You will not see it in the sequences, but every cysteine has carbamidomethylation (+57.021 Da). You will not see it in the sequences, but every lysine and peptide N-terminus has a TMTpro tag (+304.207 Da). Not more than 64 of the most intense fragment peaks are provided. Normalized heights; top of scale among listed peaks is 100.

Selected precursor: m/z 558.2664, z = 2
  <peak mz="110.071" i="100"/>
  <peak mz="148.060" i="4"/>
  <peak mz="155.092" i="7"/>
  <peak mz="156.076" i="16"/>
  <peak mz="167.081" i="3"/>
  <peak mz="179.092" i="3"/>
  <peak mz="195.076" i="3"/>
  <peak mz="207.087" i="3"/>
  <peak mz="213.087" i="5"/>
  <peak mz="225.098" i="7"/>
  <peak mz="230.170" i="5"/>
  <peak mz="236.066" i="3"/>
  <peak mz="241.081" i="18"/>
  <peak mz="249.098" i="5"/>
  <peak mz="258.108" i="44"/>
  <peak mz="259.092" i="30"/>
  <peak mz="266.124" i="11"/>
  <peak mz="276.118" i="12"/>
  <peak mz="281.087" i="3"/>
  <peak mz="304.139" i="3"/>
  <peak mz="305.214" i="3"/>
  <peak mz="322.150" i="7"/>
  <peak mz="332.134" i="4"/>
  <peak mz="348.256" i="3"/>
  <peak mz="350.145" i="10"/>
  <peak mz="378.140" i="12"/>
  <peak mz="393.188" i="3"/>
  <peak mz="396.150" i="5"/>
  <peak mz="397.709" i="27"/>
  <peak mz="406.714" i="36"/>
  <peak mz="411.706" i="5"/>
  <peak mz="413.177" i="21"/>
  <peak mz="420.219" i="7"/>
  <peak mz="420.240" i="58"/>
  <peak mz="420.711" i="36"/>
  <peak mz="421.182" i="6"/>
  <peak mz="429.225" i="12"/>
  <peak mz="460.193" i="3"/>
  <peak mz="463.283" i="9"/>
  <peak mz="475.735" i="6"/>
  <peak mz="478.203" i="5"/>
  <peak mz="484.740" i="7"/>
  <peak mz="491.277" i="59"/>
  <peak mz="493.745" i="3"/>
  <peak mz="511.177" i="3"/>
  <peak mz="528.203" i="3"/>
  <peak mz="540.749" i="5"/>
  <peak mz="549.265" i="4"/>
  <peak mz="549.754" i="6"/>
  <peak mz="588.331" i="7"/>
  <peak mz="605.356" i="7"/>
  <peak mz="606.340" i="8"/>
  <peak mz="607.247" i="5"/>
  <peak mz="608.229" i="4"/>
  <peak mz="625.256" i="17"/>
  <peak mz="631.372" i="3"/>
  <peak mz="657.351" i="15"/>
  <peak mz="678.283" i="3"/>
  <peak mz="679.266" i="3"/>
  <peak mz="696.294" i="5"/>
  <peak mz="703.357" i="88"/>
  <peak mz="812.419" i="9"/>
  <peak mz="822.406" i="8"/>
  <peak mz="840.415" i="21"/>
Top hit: DAPDHQE
How sure: near certain
Mods: only the fixed ones
Molecular formula: C40[13C]7H71N11[15N]2O18
Error: -3.0 ppm
Source protein: Complement C3 (C3, P01024)
Residues: 1285-1291
Neutral mass: 1114.518 Da
Specificity: one end was not made by the enzyme
Matched peaks: 110.071 (imm H), 148.060 (y1), 213.087 (PD internal), 258.108 (y2-H2O), 259.092 (y2-NH3), 266.124 (HQ internal), 276.118 (y2), 305.214 (whole tag), 350.145 (PDH internal), 396.150 (y3-NH3), 411.706 (b5-H2O++), 413.177 (y3), 420.240 (b1), 420.711 (b5++), 421.182 (APDH internal), 463.283 (a2), 475.735 (b6-H2O++), 478.203 (PDHQ internal), 484.740 (b6++), 491.277 (b2), 511.177 (y4-NH3), 528.203 (y4), 549.265 (precursor-H2O++), 549.754 (precursor-NH3++), 588.331 (b3), 607.247 (y5-H2O), 608.229 (y5-NH3), 625.256 (y5), 678.283 (y6-H2O), 679.266 (y6-NH3), 696.294 (y6), 703.357 (b4), 812.419 (a5), 822.406 (b5-H2O), 840.415 (b5)

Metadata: The specimen is from Homo sapiens. The protease here was trypsin. Peptides were fragmented with HCD and the spectra were recorded on Orbitrap Exploris 480.